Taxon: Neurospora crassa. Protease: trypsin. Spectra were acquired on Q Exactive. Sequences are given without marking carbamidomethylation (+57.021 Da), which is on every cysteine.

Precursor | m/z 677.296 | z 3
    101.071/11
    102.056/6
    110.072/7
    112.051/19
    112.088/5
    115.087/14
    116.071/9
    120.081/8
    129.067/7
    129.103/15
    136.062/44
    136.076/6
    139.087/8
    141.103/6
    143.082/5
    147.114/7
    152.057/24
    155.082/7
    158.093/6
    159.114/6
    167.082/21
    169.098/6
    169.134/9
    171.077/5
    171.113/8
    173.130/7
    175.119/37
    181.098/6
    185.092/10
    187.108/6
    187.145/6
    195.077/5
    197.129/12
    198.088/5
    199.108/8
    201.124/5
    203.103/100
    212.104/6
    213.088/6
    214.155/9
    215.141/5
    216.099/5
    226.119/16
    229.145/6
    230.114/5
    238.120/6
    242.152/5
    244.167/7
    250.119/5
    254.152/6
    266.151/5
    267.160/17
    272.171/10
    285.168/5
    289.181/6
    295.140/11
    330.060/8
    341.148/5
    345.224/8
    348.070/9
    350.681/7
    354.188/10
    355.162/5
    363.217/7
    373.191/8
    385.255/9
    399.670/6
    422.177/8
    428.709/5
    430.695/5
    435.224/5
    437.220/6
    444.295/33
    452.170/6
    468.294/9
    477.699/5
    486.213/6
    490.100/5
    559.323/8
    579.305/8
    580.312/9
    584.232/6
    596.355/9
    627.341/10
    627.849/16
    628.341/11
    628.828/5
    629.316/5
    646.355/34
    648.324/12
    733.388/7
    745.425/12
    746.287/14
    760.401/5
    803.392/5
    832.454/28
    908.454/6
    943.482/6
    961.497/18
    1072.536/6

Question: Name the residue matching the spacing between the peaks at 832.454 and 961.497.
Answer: The spacing of 129.043 matches glutamate (E), whose residue mass is 129.043.

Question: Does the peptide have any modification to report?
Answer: Yes, modified as follows: phosphorylation on S4 and phosphorylation on S7.

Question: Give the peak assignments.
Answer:
175.119 y1 +R
345.224 y3 +GL
444.295 y4 +V
559.323 y5 +D
646.355 y6 +S
745.425 y7 +V
832.454 y8 +S
961.497 y9 +E
129.067 b2 +GA
285.168 b3 +R
452.170 b4 +S[+79.9663]
158.093 y1-NH3
628.341 y6-H2O
943.482 y9-H2O
1072.536 y10-NH3
267.160 b3-H2O
354.188 b4-H3PO4
579.305 b6-H3PO4
422.177 b8-H3PO4++
486.213 b9-H3PO4++
101.071 a2
355.162 internal-PQE
102.056 E immonium
112.088 R-NH3 immonium

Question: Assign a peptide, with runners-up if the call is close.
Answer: GARS[+79.9663]PQS[+79.9663]PQESVSDVGLR, 99%

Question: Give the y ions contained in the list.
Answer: y1, y3, y4, y5, y6, y7, y8 and y9.

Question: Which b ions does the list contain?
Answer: b2, b3 and b4.

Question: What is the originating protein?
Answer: BAG domain-containing protein (NCU01220, Q1K829), residues 195 to 212.